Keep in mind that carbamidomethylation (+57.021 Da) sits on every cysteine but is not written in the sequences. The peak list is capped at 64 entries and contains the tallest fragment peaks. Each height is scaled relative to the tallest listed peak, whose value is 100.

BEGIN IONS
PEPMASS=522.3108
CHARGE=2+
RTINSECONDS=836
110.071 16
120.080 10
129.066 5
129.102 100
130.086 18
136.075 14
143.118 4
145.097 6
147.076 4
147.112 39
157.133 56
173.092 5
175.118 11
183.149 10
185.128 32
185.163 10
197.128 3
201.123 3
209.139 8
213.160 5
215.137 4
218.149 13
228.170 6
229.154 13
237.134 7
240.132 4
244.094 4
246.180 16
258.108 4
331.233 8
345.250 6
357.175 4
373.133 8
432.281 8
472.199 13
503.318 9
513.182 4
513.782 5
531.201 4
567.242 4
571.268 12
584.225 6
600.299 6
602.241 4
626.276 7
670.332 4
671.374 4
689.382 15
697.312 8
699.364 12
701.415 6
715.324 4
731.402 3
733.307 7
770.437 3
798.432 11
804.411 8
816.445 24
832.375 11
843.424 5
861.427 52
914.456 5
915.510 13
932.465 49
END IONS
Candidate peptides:
1. KVDGAEVVVK	0.99
Theoretical neutral mass: 1042.6023 Da
Precursor error: +4.6 ppm
Explained intensity: 38%
Cleavages seen: 7 of 9
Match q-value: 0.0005
Peak annotations: 129.102 [y1-H2O]; 130.086 [y1-NH3]; 147.112 [y1]; 228.170 [b2]; 229.154 [y2-NH3]; 246.180 [y2]; 258.108 [int(GAE)]; 345.250 [y3]; 357.175 [int(GAEV)]; 373.133 [int(DGAE)]; 600.299 [b6]; 671.374 [a7]; 699.364 [b7]; 701.415 [y7]; 770.437 [a8]; 798.432 [b8]; 816.445 [y8]; 915.510 [y9]

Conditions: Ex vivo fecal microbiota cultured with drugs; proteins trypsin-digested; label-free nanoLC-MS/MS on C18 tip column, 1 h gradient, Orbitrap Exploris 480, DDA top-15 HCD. Sample details: organism: human gut metagenome; material: feces (ex vivo cultured gut microbiota). Digestion of the proteins employed trypsin. Data were collected with HCD fragmentation on Orbitrap Exploris 480.